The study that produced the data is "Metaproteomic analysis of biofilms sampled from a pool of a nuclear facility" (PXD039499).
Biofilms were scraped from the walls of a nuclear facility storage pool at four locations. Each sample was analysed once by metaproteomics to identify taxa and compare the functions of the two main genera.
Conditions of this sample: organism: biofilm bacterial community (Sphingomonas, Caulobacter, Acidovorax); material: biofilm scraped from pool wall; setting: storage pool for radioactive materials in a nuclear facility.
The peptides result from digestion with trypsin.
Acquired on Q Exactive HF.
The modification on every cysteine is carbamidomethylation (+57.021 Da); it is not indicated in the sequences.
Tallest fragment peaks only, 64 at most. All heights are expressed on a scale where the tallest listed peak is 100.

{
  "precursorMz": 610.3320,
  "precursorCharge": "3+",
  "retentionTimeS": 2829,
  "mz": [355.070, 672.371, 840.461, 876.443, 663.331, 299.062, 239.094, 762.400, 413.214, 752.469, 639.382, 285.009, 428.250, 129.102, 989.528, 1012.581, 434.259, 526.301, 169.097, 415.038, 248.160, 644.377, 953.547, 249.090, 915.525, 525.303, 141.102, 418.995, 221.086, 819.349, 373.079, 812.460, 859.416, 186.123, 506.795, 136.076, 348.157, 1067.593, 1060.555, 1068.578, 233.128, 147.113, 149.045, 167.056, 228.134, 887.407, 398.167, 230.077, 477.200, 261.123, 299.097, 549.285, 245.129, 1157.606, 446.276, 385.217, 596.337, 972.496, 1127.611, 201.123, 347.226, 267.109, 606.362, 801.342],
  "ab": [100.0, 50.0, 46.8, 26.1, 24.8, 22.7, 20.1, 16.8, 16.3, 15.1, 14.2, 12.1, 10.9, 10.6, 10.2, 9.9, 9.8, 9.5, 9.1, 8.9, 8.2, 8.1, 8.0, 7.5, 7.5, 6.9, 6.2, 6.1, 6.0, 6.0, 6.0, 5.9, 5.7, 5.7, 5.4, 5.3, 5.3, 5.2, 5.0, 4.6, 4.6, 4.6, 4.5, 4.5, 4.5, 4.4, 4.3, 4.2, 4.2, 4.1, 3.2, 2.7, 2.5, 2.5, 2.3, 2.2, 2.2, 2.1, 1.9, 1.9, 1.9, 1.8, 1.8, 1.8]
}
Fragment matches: y1 +K = 147.11 | y2 +T = 248.16 | y3 +V = 347.23 | y4 +S = 434.26 | y5 +D = 549.29 | y6 +N = 663.33 | y7 +V = 762.40 | y8 +N = 876.44 | y9 +I = 989.53 | y10 +A = 1060.56 | y11 +P = 1157.61 | b2 +KG = 186.12 | b4 +EL = 428.25 | b5 +P = 525.30 | b6 +F = 672.37 | b7^2+ +P = 385.22 | b8 +A = 840.46 | b9 +I = 953.55 | b10 +N = 1067.59 | y1-H2O = 129.10 | y8-NH3 = 859.42 | y9-NH3 = 972.50 | b2-NH3 = 169.10 | a6 = 644.38 | VT internal = 201.12 | IN internal = 228.13 | ND internal = 230.08 | PF internal = 245.13
Candidates, best first:
1. KGELPFPAINVNDSVTK: 0.99
Elemental formula: C82H133N21O26
Bond coverage: 14 of 16
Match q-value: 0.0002
Precursor neutral mass: 1827.974 Da
Probable second peptide in the scan: M[+15.9949]TVELNDPYILIHEK/3 at m/z 610.98, with b2 = 249.09 | b3 = 348.16 | y3 = 413.21 | b4 = 477.20 | y4 = 526.30 | y5 = 639.38 | y6 = 752.47 | y7 = 915.53 | y8 = 1012.58 | y9 = 1127.61